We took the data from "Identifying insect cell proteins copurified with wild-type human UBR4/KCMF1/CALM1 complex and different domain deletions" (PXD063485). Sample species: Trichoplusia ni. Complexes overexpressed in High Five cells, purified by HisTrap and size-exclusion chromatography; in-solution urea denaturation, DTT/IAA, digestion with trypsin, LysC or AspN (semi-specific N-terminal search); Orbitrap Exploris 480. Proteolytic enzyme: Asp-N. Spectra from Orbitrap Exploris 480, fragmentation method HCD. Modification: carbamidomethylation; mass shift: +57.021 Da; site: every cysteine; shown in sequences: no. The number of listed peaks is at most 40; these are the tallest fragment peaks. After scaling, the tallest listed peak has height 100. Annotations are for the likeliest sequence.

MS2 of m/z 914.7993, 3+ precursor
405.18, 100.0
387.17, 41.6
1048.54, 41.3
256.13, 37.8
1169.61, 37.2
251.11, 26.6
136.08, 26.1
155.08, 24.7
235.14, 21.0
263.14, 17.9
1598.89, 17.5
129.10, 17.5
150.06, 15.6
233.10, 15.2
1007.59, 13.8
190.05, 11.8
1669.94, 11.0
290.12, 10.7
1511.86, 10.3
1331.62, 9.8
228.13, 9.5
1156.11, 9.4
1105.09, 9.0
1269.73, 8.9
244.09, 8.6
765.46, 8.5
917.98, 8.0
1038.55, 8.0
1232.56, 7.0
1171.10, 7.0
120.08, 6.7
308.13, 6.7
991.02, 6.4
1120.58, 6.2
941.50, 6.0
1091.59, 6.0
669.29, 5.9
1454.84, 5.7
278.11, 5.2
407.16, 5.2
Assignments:
150.06 y(1)
251.11 y(2)
308.13 y(3)
405.18 y(4)
263.14 b(2)
669.29 b(5)
1232.56 b(11)
1331.62 b(12)
941.50 b(17)^2
1048.54 b(19)^2
1105.09 b(20)^2
1169.61 b(21)^2
233.10 y(2)-18
290.12 y(3)-18
387.17 y(4)-18
235.14 a(2)
155.08 internal-PG
244.09 internal-NE
256.13 internal-PGT
278.11 internal-YN
407.16 internal-YNE
136.08 immonium Y
Matches:
#1 VYYNEASGGKYVPRAILVDLEPGTM - 99%
Modified residues: none; Calculated monoisotopic mass: 2741.3735 Da; Share of listed intensity explained: 74%